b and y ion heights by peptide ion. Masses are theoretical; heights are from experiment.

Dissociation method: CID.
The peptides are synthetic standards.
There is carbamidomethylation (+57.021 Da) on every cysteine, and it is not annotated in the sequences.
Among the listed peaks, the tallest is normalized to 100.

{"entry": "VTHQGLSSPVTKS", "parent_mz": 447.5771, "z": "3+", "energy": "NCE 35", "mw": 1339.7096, "peakList": [[201.1234, 5, "b2"], [266.1605, 100, "y5++"], [309.6765, 35, "y6++"], [318.6768, 11, "b6++"], [335.1925, 19, "y3"], [338.1823, 5, "b3"], [353.1925, 19, "y7++"], [362.1928, 11, "b7++"], [405.7089, 46, "b8++"], [409.7346, 5, "y8++"], [434.2609, 19, "y4"], [438.2453, 65, "y9++"], [466.2408, 3, "b4"], [523.2623, 3, "b5"], [531.3137, 84, "y5"], [554.2933, 14, "b11++"], [570.8040, 14, "y11++"], [618.3457, 73, "y6"], [621.3279, 16, "y12++"], [636.3464, 16, "b6"], [705.3777, 24, "y7"], [723.3784, 11, "b7"], [810.4105, 19, "b8"]]}

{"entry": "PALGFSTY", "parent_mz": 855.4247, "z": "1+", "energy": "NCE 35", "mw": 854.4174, "peakList": [[282.1812, 8, "b3"], [283.1288, 5, "y2"], [339.2027, 17, "b4"], [370.1609, 7, "y3"], [486.2711, 100, "b5"], [517.2293, 7, "y4"], [573.3031, 56, "b6"], [574.2507, 15, "y5"], [674.3508, 54, "b7"], [687.3348, 83, "y6"], [758.3719, 9, "y7"]]}

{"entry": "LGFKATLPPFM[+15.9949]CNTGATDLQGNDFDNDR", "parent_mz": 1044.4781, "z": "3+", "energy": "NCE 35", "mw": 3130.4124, "peakList": [[404.1888, 2, "y3"], [414.7525, 2, "b8++"], [519.2158, 2, "y4"], [597.2627, 1, "y10++"], [618.3610, 7, "b6"], [666.2842, 5, "y5"], [705.3000, 2, "y12++"], [731.4450, 42, "b7"], [747.3676, 1, "b13++"], [769.3293, 2, "y14++"], [781.3111, 4, "y6"], [797.8915, 2, "b14++"], [819.8531, 2, "y15++"], [828.4978, 2, "b8"], [861.9207, 2, "b16++"], [876.8746, 2, "y16++"], [895.3541, 4, "y7"], [912.4446, 2, "b17++"], [952.3755, 21, "y8"], [956.8900, 2, "y17++"], [969.9581, 3, "b18++"], [1026.5001, 11, "b19++"], [1030.4076, 4, "y18++"], [1072.6190, 5, "b10"], [1080.4341, 5, "y9"], [1090.5294, 7, "b20++"], [1103.9419, 1, "y19++"], [1152.4683, 2, "y20++"], [1176.0615, 4, "b22++"], [1193.5182, 12, "y10"], [1200.9946, 100, "y21++"], [1219.6544, 3, "b11"], [1233.5751, 3, "b23++"], [1257.5366, 6, "y22++"], [1307.1093, 1, "b24++"], [1308.5450, 7, "y11"], [1343.5791, 2, "y24++"], [1364.6227, 3, "b25++"], [1379.6851, 2, "b12"], [1409.5928, 6, "y12"], [1421.6442, 1, "b26++"], [1480.6299, 1, "y13"], [1493.7279, 1, "b13"], [1537.6514, 3, "y14"], [1638.6990, 1, "y15"], [1722.8342, 1, "b16"]]}

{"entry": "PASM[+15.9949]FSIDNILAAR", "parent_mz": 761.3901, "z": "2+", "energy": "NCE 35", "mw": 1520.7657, "peakList": [[246.1561, 7, "y2"], [256.1292, 6, "b3"], [317.1932, 19, "y3"], [403.1646, 11, "b4"], [430.2773, 29, "y4"], [486.7773, 2, "y9++"], [543.3613, 8, "y5"], [550.2330, 18, "b5"], [633.8292, 2, "y11++"], [637.2650, 7, "b6"], [657.4042, 46, "y6"], [677.3452, 11, "y12++"], [712.8638, 4, "y13++"], [750.3491, 5, "b7"], [772.4312, 65, "y7"], [865.3760, 19, "b8"], [885.5153, 42, "y8"], [972.5472, 100, "y9"], [979.4189, 5, "b9"], [1092.5031, 13, "b10"], [1119.6157, 65, "y10"], [1205.5870, 11, "b11"], [1266.6511, 11, "y11"], [1276.6241, 6, "b12"], [1347.6613, 7, "b13"], [1353.6831, 18, "y12"], [1424.7202, 4, "y13"]]}

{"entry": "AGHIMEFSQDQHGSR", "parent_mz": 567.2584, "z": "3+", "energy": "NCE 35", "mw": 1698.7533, "peakList": [[175.1190, 2, "y1"], [228.6193, 4, "y4++"], [262.1510, 4, "y2"], [266.1248, 38, "b3"], [292.6486, 4, "y5++"], [319.1725, 19, "y3"], [320.1496, 2, "b6++"], [350.1621, 4, "y6++"], [379.2088, 23, "b4"], [414.1914, 4, "y7++"], [437.1998, 2, "b8++"], [456.2314, 19, "y4"], [457.7074, 15, "y8++"], [501.2291, 4, "b9++"], [510.2493, 21, "b5"], [531.2416, 53, "y9++"], [558.7426, 17, "b10++"], [584.2899, 13, "y5"], [595.7629, 17, "y10++"], [639.2919, 13, "b6"], [661.2831, 100, "y11++"], [691.3013, 11, "b12++"], [699.3169, 21, "y6"], [717.8251, 70, "y12++"], [719.8121, 6, "b13++"], [763.3281, 4, "b14++"], [786.3604, 17, "b7"], [827.3754, 9, "y7"], [873.3923, 6, "b8"], [914.4075, 9, "y8"], [1061.4760, 4, "y9"], [1116.4779, 9, "b10"], [1244.5365, 2, "b11"]]}

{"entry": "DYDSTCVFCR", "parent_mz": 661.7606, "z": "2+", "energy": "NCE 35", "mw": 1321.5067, "peakList": [[279.0975, 21, "b2"], [335.1496, 33, "y2"], [394.1245, 24, "b3"], [421.6860, 2, "y6++"], [481.1565, 16, "b4"], [482.2180, 100, "y3"], [522.7155, 14, "y8++"], [581.2864, 31, "y4"], [582.2042, 16, "b5"], [604.2472, 3, "y9++"], [741.3171, 63, "y5"], [742.2349, 22, "b6"], [841.3033, 47, "b7"], [842.3647, 42, "y6"], [929.3968, 48, "y7"], [988.3717, 29, "b8"], [1044.4237, 63, "y8"], [1148.4023, 15, "b9"]]}